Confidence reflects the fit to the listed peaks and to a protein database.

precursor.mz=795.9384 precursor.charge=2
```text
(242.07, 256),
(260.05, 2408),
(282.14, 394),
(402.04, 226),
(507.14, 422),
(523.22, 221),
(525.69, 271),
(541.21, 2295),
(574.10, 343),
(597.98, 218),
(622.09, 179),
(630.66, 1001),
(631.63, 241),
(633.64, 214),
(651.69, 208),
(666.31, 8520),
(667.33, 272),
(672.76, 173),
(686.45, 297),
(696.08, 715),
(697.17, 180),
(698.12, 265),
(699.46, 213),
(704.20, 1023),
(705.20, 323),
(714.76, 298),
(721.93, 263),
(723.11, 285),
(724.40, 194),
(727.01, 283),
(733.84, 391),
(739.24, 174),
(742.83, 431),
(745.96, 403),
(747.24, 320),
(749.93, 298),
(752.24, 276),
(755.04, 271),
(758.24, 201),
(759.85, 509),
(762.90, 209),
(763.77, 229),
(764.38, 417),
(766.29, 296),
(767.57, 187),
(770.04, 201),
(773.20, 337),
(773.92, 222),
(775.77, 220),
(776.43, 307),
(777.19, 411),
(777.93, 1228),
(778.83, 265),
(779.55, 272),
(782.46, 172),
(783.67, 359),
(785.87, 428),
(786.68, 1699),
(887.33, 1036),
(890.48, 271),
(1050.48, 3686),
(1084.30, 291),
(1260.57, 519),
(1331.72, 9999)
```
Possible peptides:
1) [+304.2071]-TTPPSVYPLAPGS (prob. 99%)
Modifications: a TMTpro tag on the N-terminus | Monoisotopic mass: 1589.8626 Da | Precursor error: -0.2 ppm | Intensity explained: 50% | Measured neutral mass: 1589.862 Da | Stretches of unproven order: T1-T2, S5-V6, P8-L9, P11-S13
Matched peaks:
260.05,y(3) +PGS
541.21,y(6) +PLA
704.20,y(7) +Y
890.48,y(9) +SV
507.14,b(2) +[+304.2071]-TT
887.33,b(6)
1050.48,b(7) +Y
1260.57,b(9) +PL
1331.72,b(10) +A
242.07,y(3)-H2O
523.22,y(6)-H2O
786.68,prec-H2O^2
705.20,y(7) M+1

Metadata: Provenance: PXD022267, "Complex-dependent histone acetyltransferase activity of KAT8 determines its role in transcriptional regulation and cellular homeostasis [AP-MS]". The biological material was derived from Homo sapiens. Proteins were proteolysed with trypsin. Instrument used: Orbitrap Fusion Lumos. Fragmentation used: CID. Low-resolution MS/MS; allow 0.5 m/z on fragment masses.